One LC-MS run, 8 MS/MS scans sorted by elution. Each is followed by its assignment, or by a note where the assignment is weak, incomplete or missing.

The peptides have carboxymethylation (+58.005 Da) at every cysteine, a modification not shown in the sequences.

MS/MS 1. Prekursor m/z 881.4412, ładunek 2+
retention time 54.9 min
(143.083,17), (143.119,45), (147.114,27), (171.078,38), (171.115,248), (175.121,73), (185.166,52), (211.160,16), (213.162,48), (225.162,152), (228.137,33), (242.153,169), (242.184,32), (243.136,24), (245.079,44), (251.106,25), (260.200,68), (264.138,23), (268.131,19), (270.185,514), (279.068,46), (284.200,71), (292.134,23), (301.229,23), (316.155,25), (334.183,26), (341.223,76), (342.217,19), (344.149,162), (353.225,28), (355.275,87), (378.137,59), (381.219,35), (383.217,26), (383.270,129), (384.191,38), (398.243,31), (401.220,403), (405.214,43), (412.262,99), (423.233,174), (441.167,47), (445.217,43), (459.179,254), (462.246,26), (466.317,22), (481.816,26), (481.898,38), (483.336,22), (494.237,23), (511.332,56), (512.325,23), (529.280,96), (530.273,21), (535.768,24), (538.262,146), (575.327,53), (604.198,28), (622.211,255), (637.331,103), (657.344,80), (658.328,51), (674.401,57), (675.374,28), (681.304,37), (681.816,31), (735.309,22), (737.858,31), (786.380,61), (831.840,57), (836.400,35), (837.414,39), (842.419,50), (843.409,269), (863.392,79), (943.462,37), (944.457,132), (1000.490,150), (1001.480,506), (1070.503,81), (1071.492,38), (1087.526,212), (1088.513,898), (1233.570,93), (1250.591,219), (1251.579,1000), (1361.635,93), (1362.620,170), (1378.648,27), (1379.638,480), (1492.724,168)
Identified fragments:
143.119 → a2
171.115 → b2
175.121 → y1
185.166 → internal VL-CO
213.162 → internal VL
242.153 → internal LQ
251.106 → internal YS
264.138 → internal QY-CO
270.185 → b3
284.200 → internal AVL
292.134 → internal QY
341.223 → internal VLQ
355.275 → a4
383.270 → b4
384.191 → y3-NH3
401.220 → y3
412.262 → internal AVLQ
483.336 → a5
511.332 → b5
529.280 → y4
657.344 → y5
674.401 → b6
681.816 → y12-NH3++
737.858 → y13-H2O++
786.380 → y6
843.409 → y7
944.457 → y8
1001.480 → y9
1070.503 → y10-H2O
1071.492 → y10-NH3
1088.513 → y10
1233.570 → y11-H2O
1251.579 → y11
1361.635 → y12-H2O
1362.620 → y12-NH3
1379.638 → y12
1492.724 → y13
Putative peptide: VAVLQYSGTGQ(+0.98)QQPER (50%); VAVLQYSGTGQQ(+0.98)QPER (40%); VAVLQYSGTGQQQ(+0.98)PER (10%)
Localization is not certain.
Measured neutral mass: 1760.868 Da

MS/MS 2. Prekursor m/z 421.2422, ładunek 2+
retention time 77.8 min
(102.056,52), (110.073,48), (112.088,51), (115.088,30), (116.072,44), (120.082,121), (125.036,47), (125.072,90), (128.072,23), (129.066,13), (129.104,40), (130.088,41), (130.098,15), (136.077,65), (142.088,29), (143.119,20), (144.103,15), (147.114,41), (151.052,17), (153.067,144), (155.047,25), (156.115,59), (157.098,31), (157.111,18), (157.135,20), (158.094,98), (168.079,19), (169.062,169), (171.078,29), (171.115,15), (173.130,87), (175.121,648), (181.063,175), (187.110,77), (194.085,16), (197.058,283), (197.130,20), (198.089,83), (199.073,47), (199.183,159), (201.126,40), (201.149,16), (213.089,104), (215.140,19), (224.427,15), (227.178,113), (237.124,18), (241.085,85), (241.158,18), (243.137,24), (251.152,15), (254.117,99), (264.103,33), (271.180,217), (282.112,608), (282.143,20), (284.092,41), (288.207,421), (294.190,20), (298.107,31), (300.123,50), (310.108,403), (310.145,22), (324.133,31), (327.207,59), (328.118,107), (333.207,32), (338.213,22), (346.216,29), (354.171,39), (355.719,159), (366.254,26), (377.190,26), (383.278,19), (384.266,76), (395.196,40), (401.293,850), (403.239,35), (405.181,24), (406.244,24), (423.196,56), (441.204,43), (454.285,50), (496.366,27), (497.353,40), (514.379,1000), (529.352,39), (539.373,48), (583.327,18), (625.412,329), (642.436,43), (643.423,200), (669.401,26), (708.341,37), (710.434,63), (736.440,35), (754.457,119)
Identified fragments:
112.088 → immonium R-NH3
157.111 → y1-H2O
158.094 → y1-NH3
173.130 → internal SL-CO
175.121 → y1
199.183 → internal LL-CO
201.126 → internal SL
213.089 → a2
227.178 → internal LL
241.085 → b2
271.180 → y2-NH3
288.207 → y2
300.123 → a3
310.108 → b3-H2O
328.118 → b3
384.266 → y3-NH3
401.293 → y3
423.196 → b4-H2O
441.204 → b4
496.366 → y4-H2O
497.353 → y4-NH3
514.379 → y4
Putative peptide: (+27.99)-DPSLLLR (90%)
Matched intensity: 51%
Bond coverage: 5 of 6
Measured neutral mass: 840.470 Da

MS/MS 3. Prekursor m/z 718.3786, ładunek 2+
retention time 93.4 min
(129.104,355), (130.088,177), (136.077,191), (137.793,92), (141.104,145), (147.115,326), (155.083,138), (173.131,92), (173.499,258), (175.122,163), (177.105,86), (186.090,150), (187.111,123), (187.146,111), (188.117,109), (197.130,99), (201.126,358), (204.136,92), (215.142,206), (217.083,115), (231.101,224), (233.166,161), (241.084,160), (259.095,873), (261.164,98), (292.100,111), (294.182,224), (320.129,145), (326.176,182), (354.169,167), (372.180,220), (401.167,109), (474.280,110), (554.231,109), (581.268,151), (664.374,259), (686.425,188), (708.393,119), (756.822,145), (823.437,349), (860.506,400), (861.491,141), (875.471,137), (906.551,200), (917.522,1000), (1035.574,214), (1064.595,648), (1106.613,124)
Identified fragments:
129.104 → y1-H2O
130.088 → y1-NH3
147.115 → y1
155.083 → internal GP
197.130 → internal PV
231.101 → a2
233.166 → internal IF-CO
241.084 → b2-H2O
259.095 → b2
261.164 → internal IF
292.100 → internal M(+31.99)Q
354.169 → b3-H2O
372.180 → b3
664.374 → y5
860.506 → y7
917.522 → y8
1064.595 → y9
Putative peptide: EEIFGPVM(+31.99)QILK (85%); something else (15%)
Matched intensity: 52%
Bond coverage: 6 of 11
Measured neutral mass: 1434.743 Da

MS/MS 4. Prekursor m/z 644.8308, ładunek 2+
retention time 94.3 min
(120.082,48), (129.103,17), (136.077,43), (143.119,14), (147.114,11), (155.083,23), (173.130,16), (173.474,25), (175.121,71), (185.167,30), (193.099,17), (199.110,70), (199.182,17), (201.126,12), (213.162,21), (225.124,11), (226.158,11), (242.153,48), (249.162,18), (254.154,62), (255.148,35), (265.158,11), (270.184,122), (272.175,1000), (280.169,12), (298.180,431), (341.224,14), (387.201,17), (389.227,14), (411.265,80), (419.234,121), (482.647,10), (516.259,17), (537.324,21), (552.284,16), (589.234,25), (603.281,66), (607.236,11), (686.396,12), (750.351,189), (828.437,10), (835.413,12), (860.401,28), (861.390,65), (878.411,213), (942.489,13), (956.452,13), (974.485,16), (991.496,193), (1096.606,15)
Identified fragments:
120.082 → immonium F
175.121 → y1
185.167 → internal VI-CO
199.110 → b2
213.162 → internal VI
242.153 → internal IQ
255.148 → y2-NH3
270.184 → a3
272.175 → y2
280.169 → b3-H2O
298.180 → b3
341.224 → internal VIQ
387.201 → y3
411.265 → b4
603.281 → y5
686.396 → b6
750.351 → y6
860.401 → y7-H2O
861.390 → y7-NH3
878.411 → y7
991.496 → y8
Putative peptide: (+27.99)-VAVIQFSEDPR (90%)
Matched intensity: 82%
Bond coverage: 8 of 10
Measured neutral mass: 1287.647 Da

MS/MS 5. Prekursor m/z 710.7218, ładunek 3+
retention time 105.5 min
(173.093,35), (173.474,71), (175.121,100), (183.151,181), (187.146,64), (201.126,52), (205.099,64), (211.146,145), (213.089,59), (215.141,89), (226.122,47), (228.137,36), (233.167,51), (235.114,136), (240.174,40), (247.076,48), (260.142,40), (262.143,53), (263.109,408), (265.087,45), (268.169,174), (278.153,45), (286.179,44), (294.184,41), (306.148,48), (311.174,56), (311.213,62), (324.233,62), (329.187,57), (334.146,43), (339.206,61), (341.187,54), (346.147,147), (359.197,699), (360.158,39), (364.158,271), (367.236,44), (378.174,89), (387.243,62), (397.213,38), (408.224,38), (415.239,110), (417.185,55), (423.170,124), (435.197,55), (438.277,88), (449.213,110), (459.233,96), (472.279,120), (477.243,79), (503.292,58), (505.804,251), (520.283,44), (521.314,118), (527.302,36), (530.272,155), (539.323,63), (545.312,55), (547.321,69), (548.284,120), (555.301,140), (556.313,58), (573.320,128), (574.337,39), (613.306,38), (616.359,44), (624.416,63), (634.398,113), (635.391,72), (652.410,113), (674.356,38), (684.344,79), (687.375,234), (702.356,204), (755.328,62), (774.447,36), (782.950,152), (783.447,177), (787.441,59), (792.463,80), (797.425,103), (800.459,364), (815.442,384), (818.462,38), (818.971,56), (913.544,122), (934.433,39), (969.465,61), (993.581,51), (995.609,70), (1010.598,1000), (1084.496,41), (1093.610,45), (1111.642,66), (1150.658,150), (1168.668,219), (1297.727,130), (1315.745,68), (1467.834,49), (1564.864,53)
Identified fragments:
183.151 → internal PL-CO
187.146 → internal TI-CO
205.099 → internal FG
211.146 → internal PL
213.089 → internal PD
215.141 → internal TI
226.122 → internal APG
228.137 → internal LN
235.114 → a2
247.076 → internal M(+31.99)T-H2O
262.143 → y2
263.109 → b2
265.087 → internal M(+31.99)T
268.169 → internal PGL
286.179 → internal TIA
306.148 → internal FGT
311.174 → internal LNT-H2O
324.233 → internal PLL
329.187 → internal LNT
339.206 → internal IAPG
341.187 → y3-H2O
346.147 → b3-H2O
359.197 → y3
364.158 → b3
378.174 → internal M(+31.99)TI
415.239 → internal PGLF
438.277 → internal PLLN
449.213 → internal M(+31.99)TIA
459.233 → b4-H2O
472.279 → y4
477.243 → b4
505.804 → y9++
520.283 → a5
530.272 → b5-H2O
539.323 → internal PLLNT
547.321 → y10-H2O++
548.284 → b5
652.410 → internal PLLNTL
684.344 → b7-H2O
687.375 → y6
702.356 → b7
782.950 → y15-H2O++
783.447 → y15-NH3++
787.441 → a8
797.425 → b8-H2O
800.459 → y7
815.442 → b8
818.462 → y16-H2O++
818.971 → y16-H2O++ isotope
913.544 → y8
993.581 → y9-NH3
1010.598 → y9
1111.642 → y10
1150.658 → y11-H2O
1168.668 → y11
1297.727 → y12-H2O
1315.745 → y12
1467.834 → y14-H2O
Putative peptide: VM(+31.99)TIAPGLFGTPLLNTLPDK (85%); something else (15%)
Matched intensity: 77%
Bond coverage: 15 of 19
Measured neutral mass: 2129.144 Da

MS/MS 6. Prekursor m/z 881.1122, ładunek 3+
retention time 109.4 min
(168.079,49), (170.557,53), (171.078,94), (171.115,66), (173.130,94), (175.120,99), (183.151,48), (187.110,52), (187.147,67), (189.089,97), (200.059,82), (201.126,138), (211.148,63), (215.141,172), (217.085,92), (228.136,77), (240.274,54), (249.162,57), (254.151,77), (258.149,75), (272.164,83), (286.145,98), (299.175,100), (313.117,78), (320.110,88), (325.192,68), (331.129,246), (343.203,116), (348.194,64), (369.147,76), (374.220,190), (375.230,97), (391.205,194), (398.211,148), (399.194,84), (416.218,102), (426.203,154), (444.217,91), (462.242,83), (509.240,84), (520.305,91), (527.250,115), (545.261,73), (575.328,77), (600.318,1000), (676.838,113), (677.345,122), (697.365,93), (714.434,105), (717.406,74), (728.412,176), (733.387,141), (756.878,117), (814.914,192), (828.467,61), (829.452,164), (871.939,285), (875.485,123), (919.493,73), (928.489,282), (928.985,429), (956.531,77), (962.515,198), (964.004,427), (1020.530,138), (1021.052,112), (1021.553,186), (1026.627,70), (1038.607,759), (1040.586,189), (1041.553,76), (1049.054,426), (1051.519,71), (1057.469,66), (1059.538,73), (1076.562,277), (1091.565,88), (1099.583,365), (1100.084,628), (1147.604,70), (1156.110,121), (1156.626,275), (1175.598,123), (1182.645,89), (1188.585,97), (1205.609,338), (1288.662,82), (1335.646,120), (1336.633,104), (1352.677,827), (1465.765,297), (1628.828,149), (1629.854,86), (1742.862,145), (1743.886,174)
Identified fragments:
171.115 → internal GL
175.120 → y1
187.147 → internal TL-CO
189.089 → internal N(+0.98)T-CO
215.141 → internal TL
217.085 → internal N(+0.98)T
228.136 → internal LN
254.151 → internal LTG-H2O
272.164 → internal LTG
299.175 → internal ALN
313.117 → b4-H2O
331.129 → b4
343.203 → internal TGLA
374.220 → y4
391.205 → internal LNY
416.218 → a5
426.203 → b5-H2O
444.217 → b5
462.242 → internal ALNY
527.250 → b6-H2O
545.261 → b6
600.318 → y6
676.838 → y12++
677.345 → y12++ isotope
697.365 → b8-H2O
728.412 → y7
733.387 → y13++
814.914 → y14++
871.939 → y15++
875.485 → y8
919.493 → y16-H2O++
928.489 → y16++
928.985 → y16++ isotope
962.515 → y9
964.004 → y17++
1020.530 → y18++
1049.054 → y19++
1059.538 → y10-NH3
1076.562 → y10
1099.583 → y20++
1100.084 → y20++ isotope
1147.604 → y21-NH3++
1156.110 → y21++
1188.585 → y11-NH3
1205.609 → y11
1335.646 → y12-NH3
1352.677 → y12
1465.765 → y13
1628.828 → y14
1742.862 → y15
Putative peptide: GGN(+0.98)TLTGLALNYIFENSFKPEAGAR (95%)
Matched intensity: 67%
Bond coverage: 18 of 24
Measured neutral mass: 2640.315 Da

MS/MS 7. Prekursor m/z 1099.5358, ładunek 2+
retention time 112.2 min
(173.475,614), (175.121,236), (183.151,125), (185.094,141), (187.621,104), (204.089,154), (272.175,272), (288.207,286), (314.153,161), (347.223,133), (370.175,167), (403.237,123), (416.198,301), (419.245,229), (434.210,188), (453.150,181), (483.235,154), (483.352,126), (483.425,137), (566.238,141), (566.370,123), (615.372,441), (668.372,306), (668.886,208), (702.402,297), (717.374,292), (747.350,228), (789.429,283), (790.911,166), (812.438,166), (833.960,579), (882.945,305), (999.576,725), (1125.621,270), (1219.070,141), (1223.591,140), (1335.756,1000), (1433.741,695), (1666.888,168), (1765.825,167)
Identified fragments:
175.121 → y1
185.094 → internal PS
272.175 → y2
416.198 → b5-H2O
419.245 → y3
434.210 → b5
615.372 → y5
702.402 → y6
717.374 → y13++
747.350 → b8-H2O
789.429 → y7
790.911 → y14++
833.960 → y16-H3PO4++
882.945 → y16++
999.576 → y9
1125.621 → y11-H3PO4
1223.591 → y11
1335.756 → y13-H3PO4
1433.741 → y13
Putative peptide: TFGGAPSFPLGS(+79.97)PLSSPVFPR (98%)
Matched intensity: 64%
Bond coverage: 11 of 20
Measured neutral mass: 2197.057 Da

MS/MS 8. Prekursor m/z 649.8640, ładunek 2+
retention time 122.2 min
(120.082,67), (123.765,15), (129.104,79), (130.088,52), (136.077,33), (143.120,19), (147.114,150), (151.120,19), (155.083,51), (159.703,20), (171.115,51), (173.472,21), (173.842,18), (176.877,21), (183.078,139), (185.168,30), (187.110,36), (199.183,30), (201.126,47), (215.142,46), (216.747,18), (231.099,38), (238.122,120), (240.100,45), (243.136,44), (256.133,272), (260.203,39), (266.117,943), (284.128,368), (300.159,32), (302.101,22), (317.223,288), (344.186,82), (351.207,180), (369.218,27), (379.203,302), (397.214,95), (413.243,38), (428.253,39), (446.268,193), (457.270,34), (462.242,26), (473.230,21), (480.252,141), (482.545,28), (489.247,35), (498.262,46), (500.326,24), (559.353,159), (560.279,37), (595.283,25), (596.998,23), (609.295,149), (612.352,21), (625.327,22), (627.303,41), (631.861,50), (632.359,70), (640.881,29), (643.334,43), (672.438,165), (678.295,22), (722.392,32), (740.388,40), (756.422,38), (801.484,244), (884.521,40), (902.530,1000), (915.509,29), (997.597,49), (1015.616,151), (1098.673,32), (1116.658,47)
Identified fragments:
129.104 → y1-H2O
130.088 → y1-NH3
143.120 → internal GL-CO
147.114 → y1
155.083 → a2
171.115 → internal GL
183.078 → b2
215.142 → internal TL
231.099 → internal TE
243.136 → internal EL
256.133 → a3
260.203 → y2
266.117 → b3-H2O
284.128 → b3
300.159 → internal LEG
317.223 → y3
344.186 → internal LTE
369.218 → a4
379.203 → b4-H2O
397.214 → b4
413.243 → internal PTLT
428.253 → y4-H2O
446.268 → y4
457.270 → internal LTEL
480.252 → b5-H2O
498.262 → b5
559.353 → y5
609.295 → b6-H2O
627.303 → b6
672.438 → y6
740.388 → b7
801.484 → y7
884.521 → y8-H2O
902.530 → y8
997.597 → y9-H2O
1015.616 → y9
1116.658 → y10
Putative peptide: (+27.99)-GPTLTELLEGLK (90%)
Matched intensity: 81%
Bond coverage: 10 of 11
Measured neutral mass: 1297.713 Da

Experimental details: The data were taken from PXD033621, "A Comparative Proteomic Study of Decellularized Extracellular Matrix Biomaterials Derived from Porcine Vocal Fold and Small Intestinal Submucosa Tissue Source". Source organism: Sus scrofa. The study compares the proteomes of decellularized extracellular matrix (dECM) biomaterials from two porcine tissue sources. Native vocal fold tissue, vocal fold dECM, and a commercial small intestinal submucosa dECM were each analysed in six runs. Digestion protease: trypsin. The instrument was Orbitrap Fusion.